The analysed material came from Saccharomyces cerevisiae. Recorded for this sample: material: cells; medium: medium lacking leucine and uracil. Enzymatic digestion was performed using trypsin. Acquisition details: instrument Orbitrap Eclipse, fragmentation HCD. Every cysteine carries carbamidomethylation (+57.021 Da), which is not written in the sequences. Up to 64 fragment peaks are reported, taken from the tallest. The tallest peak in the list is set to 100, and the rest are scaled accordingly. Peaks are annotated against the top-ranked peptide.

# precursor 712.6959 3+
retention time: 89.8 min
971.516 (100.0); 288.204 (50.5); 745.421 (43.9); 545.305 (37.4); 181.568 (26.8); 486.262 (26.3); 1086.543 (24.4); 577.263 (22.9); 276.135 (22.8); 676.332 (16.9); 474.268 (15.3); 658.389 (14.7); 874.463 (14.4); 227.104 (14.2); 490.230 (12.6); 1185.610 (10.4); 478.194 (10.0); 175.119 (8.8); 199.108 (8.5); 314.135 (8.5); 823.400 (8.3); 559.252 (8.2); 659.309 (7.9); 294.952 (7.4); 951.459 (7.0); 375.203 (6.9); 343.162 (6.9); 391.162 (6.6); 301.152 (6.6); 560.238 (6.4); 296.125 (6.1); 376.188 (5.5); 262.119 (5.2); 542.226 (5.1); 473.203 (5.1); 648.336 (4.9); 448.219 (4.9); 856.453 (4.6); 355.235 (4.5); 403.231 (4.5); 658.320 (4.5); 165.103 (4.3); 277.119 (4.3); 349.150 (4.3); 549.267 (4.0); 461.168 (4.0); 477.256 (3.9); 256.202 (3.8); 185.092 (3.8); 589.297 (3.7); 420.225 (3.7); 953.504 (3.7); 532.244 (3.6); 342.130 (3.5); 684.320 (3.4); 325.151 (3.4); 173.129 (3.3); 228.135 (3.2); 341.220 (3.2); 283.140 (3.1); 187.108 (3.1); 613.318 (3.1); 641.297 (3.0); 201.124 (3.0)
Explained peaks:
175.119,y1+
288.204,y2+
403.231,y3+
474.268,y4+
545.305,y5+
658.389,y6+
745.421,y7+
874.463,y8+
971.516,y9+
486.262,y9++
1086.543,y10+
1185.610,y11+
187.108,b2+
301.152,b3+
448.219,b4+
577.263,b5+
676.332,b6+
823.400,b7+
951.459,b8+
856.453,y8-H2O+
953.504,y9-H2O+
477.256,y9-H2O++
648.336,y12-H2O++
283.140,b3-H2O+
559.252,b5-H2O+
560.238,b5-NH3+
658.320,b6-H2O+
659.309,b6-NH3+
420.225,a4+
549.267,a5+
173.129,internal SL-CO
199.108,internal PE-CO
201.124,internal SL
227.104,internal PE
228.135,internal QV
262.119,internal NF
276.135,internal FQ
277.119,internal FE
296.125,internal PES-H2O
314.135,internal PES
342.130,internal DPE
343.162,internal QVD
349.150,internal SNF
375.203,internal VFQ
376.188,internal FEV
391.162,internal NFE
478.194,internal SNFE
490.230,internal NFEV
Likeliest peptide: VSNFEVFQVDPESLAADLR, probability 99%
Chemical formula: C95H146N24O32
Precursor error: +5.8 ppm
Share of listed intensity explained: 87%
Bonds covered: 17 of 18
Source protein: Translation machinery-associated protein 64 (TMA64, Q04600)
Residues: 491-509
Taxon: Saccharomyces cerevisiae
Measured neutral mass: 2135.066 Da